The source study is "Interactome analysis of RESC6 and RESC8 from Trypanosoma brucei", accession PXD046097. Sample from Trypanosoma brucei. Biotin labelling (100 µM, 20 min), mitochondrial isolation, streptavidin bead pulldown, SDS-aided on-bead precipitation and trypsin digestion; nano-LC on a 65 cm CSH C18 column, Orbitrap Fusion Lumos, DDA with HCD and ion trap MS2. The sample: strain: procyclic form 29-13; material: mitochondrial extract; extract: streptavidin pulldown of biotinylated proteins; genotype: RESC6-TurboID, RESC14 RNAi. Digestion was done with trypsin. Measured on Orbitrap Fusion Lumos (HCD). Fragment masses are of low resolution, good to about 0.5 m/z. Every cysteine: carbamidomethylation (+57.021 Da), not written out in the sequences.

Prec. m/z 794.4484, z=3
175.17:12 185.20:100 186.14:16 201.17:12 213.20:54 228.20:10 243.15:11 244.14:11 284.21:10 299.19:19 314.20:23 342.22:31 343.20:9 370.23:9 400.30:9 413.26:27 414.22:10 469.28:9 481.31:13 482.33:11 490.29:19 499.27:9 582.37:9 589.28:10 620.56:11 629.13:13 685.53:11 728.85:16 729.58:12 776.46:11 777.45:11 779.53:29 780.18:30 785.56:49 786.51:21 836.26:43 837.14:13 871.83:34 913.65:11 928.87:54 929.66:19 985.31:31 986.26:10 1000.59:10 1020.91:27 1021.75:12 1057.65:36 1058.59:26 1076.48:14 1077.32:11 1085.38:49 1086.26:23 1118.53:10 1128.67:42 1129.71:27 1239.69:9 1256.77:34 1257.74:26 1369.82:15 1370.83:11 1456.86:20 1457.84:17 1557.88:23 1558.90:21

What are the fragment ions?
| m/z | ion |
|---|---|
| 175.17 | y1 +R |
| 490.29 | y3 +WE |
| 589.28 | y4 +V |
| 785.56 | y6 +PV |
| 913.65 | y7 +K |
| 1000.59 | y8 +S |
| 1057.65 | y9 +G |
| 1128.67 | y10 +A |
| 1256.77 | y11 +Q |
| 629.13 | y11^2+ |
| 1369.82 | y12 +L |
| 685.53 | y12^2+ |
| 1456.86 | y13 +S |
| 728.85 | y13^2+ |
| 1557.88 | y14 +T |
| 779.53 | y14^2+ |
| 836.26 | y15^2+ +L |
| 871.83 | y16^2+ +A |
| 928.87 | y17^2+ +N |
| 985.31 | y18^2+ +L |
| 1020.91 | y19^2+ +A |
| 1085.38 | y20^2+ +E |
| 213.20 | b2 +VI |
| 342.22 | b3 +E |
| 413.26 | b4 +A |
| 1239.69 | y11-17 |
| 185.20 | a2 |
| 314.20 | a3 |
| 414.22 | b4 isotope |
| 786.51 | y6 isotope |
| 1058.59 | y9 isotope |
| 1129.71 | y10 isotope |
| 1257.74 | y11 isotope |
| 1370.83 | y12 isotope |
| 1457.84 | y13 isotope |
| 1558.90 | y14 isotope |

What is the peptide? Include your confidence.
VIEALNALTSLQAGSKPVVWER
Assignment confidence: 99%